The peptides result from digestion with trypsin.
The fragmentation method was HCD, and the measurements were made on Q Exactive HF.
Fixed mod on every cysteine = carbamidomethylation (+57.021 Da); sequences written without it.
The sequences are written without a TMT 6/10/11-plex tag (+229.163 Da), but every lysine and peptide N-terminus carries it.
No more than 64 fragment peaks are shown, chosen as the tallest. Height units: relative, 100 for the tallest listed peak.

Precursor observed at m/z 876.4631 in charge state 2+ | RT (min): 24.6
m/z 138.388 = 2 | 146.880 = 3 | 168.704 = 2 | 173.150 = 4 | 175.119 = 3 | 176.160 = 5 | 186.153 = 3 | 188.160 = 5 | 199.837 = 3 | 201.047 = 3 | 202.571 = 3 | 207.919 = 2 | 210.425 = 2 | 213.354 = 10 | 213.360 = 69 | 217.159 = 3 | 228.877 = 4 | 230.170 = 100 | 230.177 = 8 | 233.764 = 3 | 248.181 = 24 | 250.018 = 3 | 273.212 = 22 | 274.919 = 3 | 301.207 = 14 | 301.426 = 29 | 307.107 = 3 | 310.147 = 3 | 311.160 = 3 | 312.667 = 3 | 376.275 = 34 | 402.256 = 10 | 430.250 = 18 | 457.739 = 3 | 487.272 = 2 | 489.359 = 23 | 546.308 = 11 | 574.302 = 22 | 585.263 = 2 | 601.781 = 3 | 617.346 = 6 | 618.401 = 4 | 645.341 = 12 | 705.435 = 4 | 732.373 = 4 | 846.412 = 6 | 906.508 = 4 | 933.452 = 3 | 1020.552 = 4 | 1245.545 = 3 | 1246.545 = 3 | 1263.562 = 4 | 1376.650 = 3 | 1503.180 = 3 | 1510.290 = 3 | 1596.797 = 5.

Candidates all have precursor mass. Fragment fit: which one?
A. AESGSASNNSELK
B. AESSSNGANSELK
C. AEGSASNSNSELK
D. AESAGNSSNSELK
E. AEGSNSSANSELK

Answer: C
Matched fragment ions of the b and y series: 13 for A, 9 for B, 16 for C, 12 for D and 11 for E.

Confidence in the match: almost certain, 99%
Ion assignments: intact tag at 230.17, a1 at 273.21, b1 at 301.21, y1 at 376.28, a2 at 402.26, b2 at 430.25, b3 at 487.27, y2 at 489.36, a4 at 546.31, b4 at 574.30, a5 at 617.35, y3 at 618.40, b5 at 645.34, y4 at 705.44, b6 at 732.37, b7 at 846.41, y6 at 906.51, b8 at 933.45, y7 at 1020.55, b11-H2O at 1245.55, b11-NH3 at 1246.55, b11 at 1263.56, b12 at 1376.65